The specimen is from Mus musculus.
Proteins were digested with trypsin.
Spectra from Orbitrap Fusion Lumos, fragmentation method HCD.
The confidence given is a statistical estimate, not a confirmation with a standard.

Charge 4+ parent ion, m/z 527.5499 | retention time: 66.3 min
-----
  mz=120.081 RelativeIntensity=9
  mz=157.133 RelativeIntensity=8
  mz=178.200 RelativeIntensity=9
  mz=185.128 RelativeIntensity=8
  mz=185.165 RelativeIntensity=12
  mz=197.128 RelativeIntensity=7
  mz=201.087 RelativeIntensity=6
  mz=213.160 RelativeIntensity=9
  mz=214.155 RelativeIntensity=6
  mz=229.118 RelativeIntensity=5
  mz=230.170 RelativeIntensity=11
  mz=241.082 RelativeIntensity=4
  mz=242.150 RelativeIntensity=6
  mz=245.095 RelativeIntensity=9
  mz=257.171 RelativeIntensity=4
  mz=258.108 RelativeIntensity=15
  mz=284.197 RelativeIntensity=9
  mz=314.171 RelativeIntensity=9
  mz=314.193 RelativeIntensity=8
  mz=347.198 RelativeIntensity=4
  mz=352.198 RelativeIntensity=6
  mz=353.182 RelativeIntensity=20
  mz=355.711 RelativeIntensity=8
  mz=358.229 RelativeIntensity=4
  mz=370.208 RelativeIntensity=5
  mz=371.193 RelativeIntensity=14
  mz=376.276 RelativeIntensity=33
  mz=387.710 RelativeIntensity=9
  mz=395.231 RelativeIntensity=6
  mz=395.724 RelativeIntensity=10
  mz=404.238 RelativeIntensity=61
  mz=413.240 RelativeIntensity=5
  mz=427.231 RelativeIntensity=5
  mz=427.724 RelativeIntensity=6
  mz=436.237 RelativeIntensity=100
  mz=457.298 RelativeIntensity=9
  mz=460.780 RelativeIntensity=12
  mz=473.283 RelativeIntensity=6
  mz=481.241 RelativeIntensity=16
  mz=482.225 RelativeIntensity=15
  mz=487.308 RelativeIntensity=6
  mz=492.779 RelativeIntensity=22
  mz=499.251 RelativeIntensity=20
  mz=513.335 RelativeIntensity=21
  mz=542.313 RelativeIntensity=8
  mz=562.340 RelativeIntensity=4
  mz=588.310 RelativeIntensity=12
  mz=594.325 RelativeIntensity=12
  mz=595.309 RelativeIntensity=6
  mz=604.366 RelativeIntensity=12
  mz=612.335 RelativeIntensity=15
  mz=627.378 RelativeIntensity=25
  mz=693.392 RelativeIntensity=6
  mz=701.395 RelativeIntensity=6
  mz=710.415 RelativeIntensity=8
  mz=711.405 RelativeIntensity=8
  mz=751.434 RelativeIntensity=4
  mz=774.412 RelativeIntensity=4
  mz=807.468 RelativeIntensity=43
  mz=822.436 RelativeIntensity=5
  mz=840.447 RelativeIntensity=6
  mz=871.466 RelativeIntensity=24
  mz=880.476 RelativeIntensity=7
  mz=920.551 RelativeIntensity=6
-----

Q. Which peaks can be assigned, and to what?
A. 376.276 (y1); 513.335 (y2); 257.171 (y2^2); 627.378 (y3); 314.193 (y3^2); 774.412 (y4); 387.710 (y4^2); 871.466 (y5); 436.237 (y5^2); 492.779 (y6^2); 542.313 (y7^2); 242.150 (b2); 370.208 (b3); 499.251 (b4); 612.335 (b5); 711.405 (b6); 840.447 (b7); 710.415 (y4-CH4SO); 355.711 (y4-CH4SO^2); 807.468 (y5-CH4SO); 404.238 (y5-CH4SO^2); 427.724 (y5-NH3^2); 920.551 (y6-CH4SO); 460.780 (y6-CH4SO^2); 352.198 (b3-H2O); 353.182 (b3-NH3); 481.241 (b4-H2O); 482.225 (b4-NH3); 594.325 (b5-H2O); 595.309 (b5-NH3); 693.392 (b6-H2O); 822.436 (b7-H2O); 214.155 (a2); 157.133 (int AI-CO); 185.128 (int AI); 185.165 (int LV-CO); 201.087 (int EA); 213.160 (int LV); 229.118 (int VE); 245.095 (int PM[Oxidation]); 258.108 (int QE); 284.197 (int AIV); 314.171 (int EAI); 371.193 (int IQE); 413.240 (int LVEA); 230.170 (intact tag)

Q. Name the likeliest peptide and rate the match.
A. QIQELVEAIVLPM[Oxidation]NHK[TMT6plex] [99%]